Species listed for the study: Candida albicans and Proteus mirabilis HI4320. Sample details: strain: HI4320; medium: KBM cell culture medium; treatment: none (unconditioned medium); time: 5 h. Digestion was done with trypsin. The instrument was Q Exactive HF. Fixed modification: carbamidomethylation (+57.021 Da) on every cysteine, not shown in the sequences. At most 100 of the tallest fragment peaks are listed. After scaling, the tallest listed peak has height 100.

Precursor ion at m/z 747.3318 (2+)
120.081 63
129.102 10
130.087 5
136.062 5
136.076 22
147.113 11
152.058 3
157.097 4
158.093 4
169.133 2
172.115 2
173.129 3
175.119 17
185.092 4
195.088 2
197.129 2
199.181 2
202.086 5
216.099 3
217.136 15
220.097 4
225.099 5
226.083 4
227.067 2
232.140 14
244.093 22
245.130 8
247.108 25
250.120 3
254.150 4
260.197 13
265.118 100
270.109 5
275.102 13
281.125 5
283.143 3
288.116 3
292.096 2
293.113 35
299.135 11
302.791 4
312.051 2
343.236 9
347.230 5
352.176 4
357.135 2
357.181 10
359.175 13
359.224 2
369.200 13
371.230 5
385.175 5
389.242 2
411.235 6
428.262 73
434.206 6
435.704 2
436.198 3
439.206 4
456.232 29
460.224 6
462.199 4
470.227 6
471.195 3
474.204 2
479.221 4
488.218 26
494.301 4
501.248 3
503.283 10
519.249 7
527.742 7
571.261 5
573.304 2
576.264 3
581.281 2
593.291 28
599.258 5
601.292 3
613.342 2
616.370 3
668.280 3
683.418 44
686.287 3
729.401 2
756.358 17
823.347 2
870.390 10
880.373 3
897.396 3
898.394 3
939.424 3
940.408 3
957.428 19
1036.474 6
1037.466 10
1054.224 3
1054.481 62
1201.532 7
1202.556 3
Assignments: 120.081 = immonium F | 136.076 = immonium Y | 157.097 = internal PS-CO | 158.093 = y1-NH3 | 175.119 = y1 | 185.092 = internal PS | 195.088 = internal HG | 225.099 = internal HS | 232.140 = y2 | 245.130 = internal FP | 265.118 = a2 | 275.102 = b2-H2O | 281.125 = internal PSN-H2O | 293.113 = b2 | 299.135 = internal PSN | 352.176 = y3-NH3 | 369.200 = y3 | 435.704 = y7++ | 439.206 = y4-NH3 | 456.232 = y4 | 462.199 = internal PSNY | 479.221 = y8++ | 527.742 = y9++ | 576.264 = y5-NH3 | 593.291 = y5 | 599.258 = internal PSNYH | 686.287 = internal PSNYHS | 756.358 = y6 | 870.390 = y7 | 939.424 = y8-H2O | 940.408 = y8-NH3 | 957.428 = y8 | 1036.474 = y9-H2O | 1037.466 = y9-NH3 | 1054.481 = y9
Candidates, best first:
1. EYFPSNYHSHGR: 99%
Chemical formula: C67H88N20O20 | Calculated monoisotopic mass: 1492.6484 Da | Intensity explained: 54% | Protein's organism: Proteus mirabilis | Observed mass: 1492.649 Da